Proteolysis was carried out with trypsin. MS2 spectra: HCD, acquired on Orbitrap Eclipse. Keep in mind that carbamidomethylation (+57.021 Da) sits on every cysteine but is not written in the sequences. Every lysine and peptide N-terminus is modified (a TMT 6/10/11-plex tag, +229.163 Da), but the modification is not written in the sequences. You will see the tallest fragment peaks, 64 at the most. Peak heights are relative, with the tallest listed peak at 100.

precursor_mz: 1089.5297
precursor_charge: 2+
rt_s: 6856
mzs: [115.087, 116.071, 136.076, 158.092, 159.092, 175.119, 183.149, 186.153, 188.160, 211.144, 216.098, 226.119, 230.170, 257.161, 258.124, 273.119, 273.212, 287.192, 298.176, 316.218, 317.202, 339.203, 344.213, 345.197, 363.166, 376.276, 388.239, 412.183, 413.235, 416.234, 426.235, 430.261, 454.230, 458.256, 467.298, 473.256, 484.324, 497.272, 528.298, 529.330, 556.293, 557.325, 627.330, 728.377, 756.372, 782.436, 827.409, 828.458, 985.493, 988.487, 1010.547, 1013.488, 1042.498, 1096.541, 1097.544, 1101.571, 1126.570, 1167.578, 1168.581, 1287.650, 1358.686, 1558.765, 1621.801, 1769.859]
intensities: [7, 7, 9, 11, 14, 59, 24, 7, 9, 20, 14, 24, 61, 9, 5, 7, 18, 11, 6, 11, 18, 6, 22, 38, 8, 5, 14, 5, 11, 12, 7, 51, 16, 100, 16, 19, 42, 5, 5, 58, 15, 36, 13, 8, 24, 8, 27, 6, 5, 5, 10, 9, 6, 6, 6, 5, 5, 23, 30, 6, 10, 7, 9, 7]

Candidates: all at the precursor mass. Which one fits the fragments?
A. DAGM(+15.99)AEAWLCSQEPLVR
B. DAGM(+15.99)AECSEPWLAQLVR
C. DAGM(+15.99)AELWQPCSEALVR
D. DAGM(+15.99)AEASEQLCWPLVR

DAGM(+15.99)AEAWLCSQEPLVR, labeled A. Matched b and y ions stand at 11 for A, 6 for B, 6 for C and 8 for D.

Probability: 0.99
What each peak is: 158.09: y1-NH3, 159.09: imm. W, 175.12: y1, 230.17: intact tag, 257.16: y2-NH3, 317.20: a1, 345.20: b1, 388.24: a2, 416.23: b2, 467.30: y4-NH3, 473.26: b3, 484.32: y4, 556.29: b4-CH4SO, 627.33: b5-CH4SO, 756.37: b6-CH4SO, 827.41: b7-CH4SO, 828.46: y7, 988.49: y8, 1013.49: b8-CH4SO, 1101.57: y9, 1126.57: b9-CH4SO, 1287.65: y10, 1358.69: y11, 1558.77: y13, 1769.86: y16-CH4SO
Likely also present: GGNVPQLDAPISQFYADR [z=2] - 344.21: b2, 458.26: b3, 557.33: b4, 782.44: b6, 1010.55: b8, 1096.54: y9, 1167.58: y10